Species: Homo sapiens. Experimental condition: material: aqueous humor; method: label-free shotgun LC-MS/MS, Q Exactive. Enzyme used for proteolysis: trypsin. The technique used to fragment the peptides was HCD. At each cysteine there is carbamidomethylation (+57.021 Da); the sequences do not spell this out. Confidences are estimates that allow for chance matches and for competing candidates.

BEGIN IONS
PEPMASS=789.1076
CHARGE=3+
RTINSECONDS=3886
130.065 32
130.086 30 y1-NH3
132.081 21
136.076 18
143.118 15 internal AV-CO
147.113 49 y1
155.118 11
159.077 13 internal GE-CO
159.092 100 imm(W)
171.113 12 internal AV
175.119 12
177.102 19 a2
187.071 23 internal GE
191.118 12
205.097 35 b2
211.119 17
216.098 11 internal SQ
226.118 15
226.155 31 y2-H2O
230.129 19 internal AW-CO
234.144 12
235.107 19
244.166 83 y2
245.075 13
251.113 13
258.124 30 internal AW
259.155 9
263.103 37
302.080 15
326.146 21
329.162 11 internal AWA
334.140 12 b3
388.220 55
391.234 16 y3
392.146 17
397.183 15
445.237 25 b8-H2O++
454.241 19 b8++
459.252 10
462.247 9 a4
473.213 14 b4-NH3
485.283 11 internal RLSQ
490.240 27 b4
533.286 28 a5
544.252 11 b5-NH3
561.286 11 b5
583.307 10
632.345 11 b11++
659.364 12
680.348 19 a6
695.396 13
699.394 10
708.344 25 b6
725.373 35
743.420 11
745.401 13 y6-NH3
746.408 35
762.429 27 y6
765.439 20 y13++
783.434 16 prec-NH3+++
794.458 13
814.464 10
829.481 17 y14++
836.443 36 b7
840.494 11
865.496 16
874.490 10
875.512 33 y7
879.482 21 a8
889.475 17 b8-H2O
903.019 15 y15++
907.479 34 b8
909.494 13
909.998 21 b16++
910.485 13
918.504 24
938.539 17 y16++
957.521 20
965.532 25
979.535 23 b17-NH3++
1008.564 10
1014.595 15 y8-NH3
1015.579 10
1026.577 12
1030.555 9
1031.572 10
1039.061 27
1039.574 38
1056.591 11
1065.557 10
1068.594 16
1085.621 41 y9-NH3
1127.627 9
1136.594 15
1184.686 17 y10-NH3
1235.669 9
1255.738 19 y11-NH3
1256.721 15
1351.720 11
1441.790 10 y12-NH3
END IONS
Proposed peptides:
  FGERAFKAWAVARLSQRFPK: 99%
Mods: none
Formula: C111H169N33O25
From protein: Albumin (ALB, P02768)
Location: 230-249
Taxon: Homo sapiens
Neutral mass: 2364.301 Da